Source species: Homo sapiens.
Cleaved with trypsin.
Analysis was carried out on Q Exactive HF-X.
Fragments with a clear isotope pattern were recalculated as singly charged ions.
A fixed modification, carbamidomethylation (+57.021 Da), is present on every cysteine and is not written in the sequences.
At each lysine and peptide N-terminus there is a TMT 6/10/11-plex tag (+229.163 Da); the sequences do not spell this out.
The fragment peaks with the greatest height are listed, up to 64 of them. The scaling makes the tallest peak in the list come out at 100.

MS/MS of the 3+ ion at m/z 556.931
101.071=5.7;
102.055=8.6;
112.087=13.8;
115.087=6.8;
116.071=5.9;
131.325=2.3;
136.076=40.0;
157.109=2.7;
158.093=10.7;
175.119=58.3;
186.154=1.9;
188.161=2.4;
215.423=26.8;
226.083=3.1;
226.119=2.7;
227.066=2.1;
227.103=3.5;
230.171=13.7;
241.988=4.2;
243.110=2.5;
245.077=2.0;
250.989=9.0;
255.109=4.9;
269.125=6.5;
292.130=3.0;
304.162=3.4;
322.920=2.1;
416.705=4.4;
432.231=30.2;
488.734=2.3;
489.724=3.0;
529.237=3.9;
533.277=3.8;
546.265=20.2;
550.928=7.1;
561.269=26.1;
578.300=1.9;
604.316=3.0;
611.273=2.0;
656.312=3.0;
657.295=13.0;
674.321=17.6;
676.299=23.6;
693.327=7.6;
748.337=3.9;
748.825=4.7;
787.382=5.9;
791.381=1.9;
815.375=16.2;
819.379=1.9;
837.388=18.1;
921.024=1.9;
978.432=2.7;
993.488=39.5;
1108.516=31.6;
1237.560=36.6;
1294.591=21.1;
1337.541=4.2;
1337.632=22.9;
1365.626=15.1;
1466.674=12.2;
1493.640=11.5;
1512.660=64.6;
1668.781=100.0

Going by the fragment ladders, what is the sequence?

The neutral mass of the precursor (m/z 556.931, 3+) is 1667.771 Da.

y-ion series, C-terminus onward, starting at 19.018 (water plus a proton):
y1 175.119: +156.101 = R
y2 304.162: +129.043 = E
y(n) 546.265: +242.103 = possibly N + Q (order not shown)
y(n) 674.321: +128.056 = Q
y(n) 837.388: +163.067 = Y
y(n) 993.488: +156.100 = R
y(n) 1108.516: +115.028 = D
Mass difference, last y ion to MH+: 560.26 = a stretch that the mass alone does not identify

Start at 1.007 (a proton) and follow the b series from the N-terminus:
b2 432.231: +431.224 = possibly A + M, or D + S, after taking off the terminal +229.16 (order not shown)
b3 561.269: +129.038 = E
b4 676.299: +115.030 = D
b(n) 1237.560: +561.261 = a stretch that the mass alone does not identify
b(n) 1294.591: +57.031 = G
b(n) 1365.626: +71.035 = A
Difference between MH+ less water and the last b ion: 285.14 = possibly E + R, or V + W (order not shown)

From b 1237.560, y 546.265 and the neutral mass: 114.04 = N

What the steps support is [431.224]EDRYQNGAER; they leave the rest open.

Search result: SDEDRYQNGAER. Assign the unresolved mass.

Gap 431.224 -> (tmt)-SD (431.222)
Its calculated mass is 1667.770 Da, and the precursor gives 1667.771.

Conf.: 99%
Ions assigned: 101.071 immonium Q | 102.055 immonium E | 112.087 immonium R-NH3 | 136.076 immonium Y | 157.109 y1-H2O | 158.093 y1-NH3 | 175.119 y1 | 227.066 int DE-H2O | 230.171 tag ion | 243.110 int QN | 245.077 int DE | 292.130 int YQ | 304.162 y2 | 416.705 b5++ | 432.231 b2 | 488.734 y8-NH3++ | 489.724 b6-NH3++ | 529.237 y5-NH3 | 533.277 a3 | 546.265 y5 | 550.928 p-H2O+++ | 561.269 b3 | 656.312 y6-H2O | 657.295 y6-NH3 | 674.321 y6 | 676.299 b4 | 815.375 b5-NH3 | 819.379 y7-H2O | 837.388 y7 | 978.432 b6-NH3 | 993.488 y8 | 1108.516 y9 | 1237.560 b8 | 1294.591 b9 | 1337.632 a10 | 1365.626 b10 | 1668.781 p